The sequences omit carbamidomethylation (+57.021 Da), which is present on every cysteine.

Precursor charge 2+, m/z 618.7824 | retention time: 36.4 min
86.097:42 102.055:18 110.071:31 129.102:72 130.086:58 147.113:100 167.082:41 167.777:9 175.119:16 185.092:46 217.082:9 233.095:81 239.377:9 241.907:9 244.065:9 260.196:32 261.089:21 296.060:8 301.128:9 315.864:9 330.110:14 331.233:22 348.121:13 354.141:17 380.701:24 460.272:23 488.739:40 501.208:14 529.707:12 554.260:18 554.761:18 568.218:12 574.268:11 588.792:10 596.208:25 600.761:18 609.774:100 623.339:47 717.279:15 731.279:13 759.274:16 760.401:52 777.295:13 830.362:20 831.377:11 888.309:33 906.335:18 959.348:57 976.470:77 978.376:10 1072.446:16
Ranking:
  EMSEHYEALK (0.99)
Modifications: none; Molecular formula: C53H81N13O19S; Calculated mass: 1235.5492 Da; Error: +0.8 ppm; Explained intensity: 79%; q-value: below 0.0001; Protein: Rieske [2Fe-2S] oxygenase (BATR1942_02845, A0ABM5LUR7); Protein positions: 307-316; Organism: Bacillus atrophaeus; Neutral mass: 1235.550 Da; Order not shown by the fragments: none
Fragment assignments: imm L/I at 86.097; a1 at 102.055; imm H at 110.071; y1-H2O at 129.102; y1-NH3 at 130.086; y1 at 147.113; int SE at 217.082; a2 at 233.095; y2 at 260.196; b2 at 261.089; int HY at 301.128; b3-H2O at 330.110; y3 at 331.233; b3 at 348.121; int SEH at 354.141; y6++ at 380.701; y4 at 460.272; y8++ at 488.739; int HYEA at 501.208; y9++ at 554.260; y9++ iso1 at 554.761; b5-H2O at 596.208; p-H2O++ at 609.774; y5 at 623.339; b6-H2O at 759.274; y6 at 760.401; b7-H2O at 888.309; b7 at 906.335; b8-H2O at 959.348; y8 at 976.470; b9-H2O at 1072.446

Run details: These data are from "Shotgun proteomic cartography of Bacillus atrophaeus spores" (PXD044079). Sampled organism(s): Bacillus atrophaeus ATCC 9372. Sample conditions: strain: ATCC 9372; material: spores; extract: SDS-PAGE single band, trypsin digest. Proteins were cut into peptides with trypsin. Data were collected on Q Exactive HF.